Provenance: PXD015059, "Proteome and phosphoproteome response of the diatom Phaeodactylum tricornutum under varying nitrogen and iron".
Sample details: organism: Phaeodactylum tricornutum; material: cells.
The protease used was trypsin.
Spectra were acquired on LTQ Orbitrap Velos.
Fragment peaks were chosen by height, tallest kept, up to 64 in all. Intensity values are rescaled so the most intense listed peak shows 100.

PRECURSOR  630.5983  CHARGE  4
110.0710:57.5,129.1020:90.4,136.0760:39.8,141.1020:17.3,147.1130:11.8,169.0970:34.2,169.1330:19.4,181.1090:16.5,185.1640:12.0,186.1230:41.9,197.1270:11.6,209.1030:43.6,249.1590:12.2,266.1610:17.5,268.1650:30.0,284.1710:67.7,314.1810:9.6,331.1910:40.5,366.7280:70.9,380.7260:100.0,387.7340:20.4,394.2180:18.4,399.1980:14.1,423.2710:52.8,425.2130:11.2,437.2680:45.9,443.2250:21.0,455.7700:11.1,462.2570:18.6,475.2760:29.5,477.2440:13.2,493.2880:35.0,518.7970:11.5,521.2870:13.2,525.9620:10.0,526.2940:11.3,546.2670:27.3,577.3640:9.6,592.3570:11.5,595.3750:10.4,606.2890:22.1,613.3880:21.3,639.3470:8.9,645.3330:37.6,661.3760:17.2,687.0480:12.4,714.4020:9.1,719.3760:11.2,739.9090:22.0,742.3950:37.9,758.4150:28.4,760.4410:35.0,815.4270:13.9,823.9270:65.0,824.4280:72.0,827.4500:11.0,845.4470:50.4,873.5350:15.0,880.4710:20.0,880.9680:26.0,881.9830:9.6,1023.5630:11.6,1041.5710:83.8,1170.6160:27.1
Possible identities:
1. HAGKVPAVIYGAGKEPVSIVFDHK - 99%
Chemical formula: C117H183N31O31
Calculated mass: 2518.3696 Da
Precursor mass error: -2.2 ppm
Matched intensity: 80%
Observed mass: 2518.364 Da
Order not fixed by the main ion series: H1-A2, G3-K4, P6-A7, G11-K14
Annotation:
- H immonium, 110.0710
- y1-H2O, 129.1020
- Y immonium, 136.0760
- int. PA-CO, 141.1020
- y1, 147.1130
- int. PA, 169.0970
- int. VP-CO, 169.1330
- a2, 181.1090
- int. GK, 186.1230
- int. VP, 197.1270
- b2, 209.1030
- y2-H2O, 266.1610
- int. VPA, 268.1650
- y2, 284.1710
- int. GAGK, 314.1810
- b7++, 331.1910
- b8++, 380.7260
- b4, 394.2180
- y3, 399.1980
- b9++, 437.2680
- b5-H2O, 475.2760
- b5, 493.2880
- b10++, 518.7970
- y9++, 521.2870
- b16+++, 525.9620
- b16+++ isotope, 526.2940
- y4, 546.2670
- y5, 645.3330
- b7, 661.3760
- b15++, 739.9090
- y14++, 742.3950
- y6, 758.4150
- b8, 760.4410
- y15-NH3++, 815.4270
- y15++, 823.9270
- y15++ isotope, 824.4280
- y7-H2O, 827.4500
- y7, 845.4470
- b9, 873.5350
- y16++, 880.4710
- y16++ isotope, 880.9680
- y9-H2O, 1023.5630
- y9, 1041.5710
- y10, 1170.6160